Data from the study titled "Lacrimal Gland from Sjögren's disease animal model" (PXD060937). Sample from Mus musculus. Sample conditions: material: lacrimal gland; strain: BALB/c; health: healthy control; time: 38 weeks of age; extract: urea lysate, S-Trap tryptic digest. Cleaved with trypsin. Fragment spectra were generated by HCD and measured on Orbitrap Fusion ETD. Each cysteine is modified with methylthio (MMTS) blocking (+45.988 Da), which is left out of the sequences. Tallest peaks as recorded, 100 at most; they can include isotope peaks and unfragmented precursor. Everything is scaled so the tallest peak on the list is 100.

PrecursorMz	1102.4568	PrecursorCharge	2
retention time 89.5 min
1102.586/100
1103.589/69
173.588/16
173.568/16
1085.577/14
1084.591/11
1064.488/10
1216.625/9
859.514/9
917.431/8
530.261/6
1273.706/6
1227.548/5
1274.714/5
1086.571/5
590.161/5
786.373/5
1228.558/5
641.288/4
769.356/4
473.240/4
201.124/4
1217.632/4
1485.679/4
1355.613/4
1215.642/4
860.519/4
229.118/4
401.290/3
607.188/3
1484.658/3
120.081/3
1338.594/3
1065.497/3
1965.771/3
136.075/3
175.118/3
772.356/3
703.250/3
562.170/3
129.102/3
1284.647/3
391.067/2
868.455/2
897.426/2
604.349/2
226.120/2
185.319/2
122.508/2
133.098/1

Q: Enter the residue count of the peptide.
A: Residues: 19.

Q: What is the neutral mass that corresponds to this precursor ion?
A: Take the m/z, subtract 1.00728, multiply what remains by 2, and you get 2202.899 Da.

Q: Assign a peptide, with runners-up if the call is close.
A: IDCDNLEQYFMQQGGGPDK
Confidence: secure

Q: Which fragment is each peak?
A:
120.08: Imm-F
129.10: y1-H2O
136.08: Imm-Y
201.12: a2
229.12: b2
473.24: y5
530.26: y6
590.16: b5-NH3
607.19: b5
641.29: y7-NH3
703.25: b6-NH3
769.36: y8-NH3
786.37: y8
917.43: y9
1064.49: y10
1065.50: y10 isotope
1227.55: y11
1228.56: y11 isotope
1338.59: y12-NH3
1355.61: y12
1484.66: y13

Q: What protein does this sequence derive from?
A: ATP-dependent RNA helicase DDX1 (Ddx1, Q91VR5), residues 517 to 535.

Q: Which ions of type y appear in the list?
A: y5, y6, y8, y9, y10, y11, y12 and y13.

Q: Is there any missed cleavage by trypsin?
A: No missed sites.